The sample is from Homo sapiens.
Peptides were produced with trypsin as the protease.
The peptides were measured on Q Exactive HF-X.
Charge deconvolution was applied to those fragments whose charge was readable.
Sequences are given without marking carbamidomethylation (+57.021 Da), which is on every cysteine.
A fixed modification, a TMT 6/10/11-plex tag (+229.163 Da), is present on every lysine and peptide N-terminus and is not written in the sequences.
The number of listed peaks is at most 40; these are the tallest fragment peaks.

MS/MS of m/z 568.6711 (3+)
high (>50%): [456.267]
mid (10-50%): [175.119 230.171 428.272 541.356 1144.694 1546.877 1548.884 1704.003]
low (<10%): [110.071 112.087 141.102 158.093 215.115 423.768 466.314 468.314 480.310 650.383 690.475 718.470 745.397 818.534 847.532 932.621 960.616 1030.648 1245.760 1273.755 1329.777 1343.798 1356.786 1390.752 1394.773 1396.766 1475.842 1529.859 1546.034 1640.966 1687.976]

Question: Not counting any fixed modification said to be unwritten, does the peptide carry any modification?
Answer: The answer is no.

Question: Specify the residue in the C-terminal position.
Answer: Arginine, i.e. R.

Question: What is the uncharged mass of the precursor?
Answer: Neutral mass = 3 × (m/z − 1.00728) = 1702.991 Da.

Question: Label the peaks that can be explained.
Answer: y1 +R (175.119); y7 (745.397); y10 +KQL (1343.798); b2 +MK (718.470); b3++ +Q (423.768); b4++ +L (480.310); b5 +A (1030.648); b6 +N (1144.694); y1-NH3 (158.093); y2-NH3 (215.115); b8-NH3 (1356.786); a2 (690.475); a3 (818.534); p (1704.003); immonium R-NH3 (112.087); whole tag (230.171)

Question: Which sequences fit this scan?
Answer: MKQLANQTVGR, probability 99%

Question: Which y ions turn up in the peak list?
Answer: y1, y7 and y10.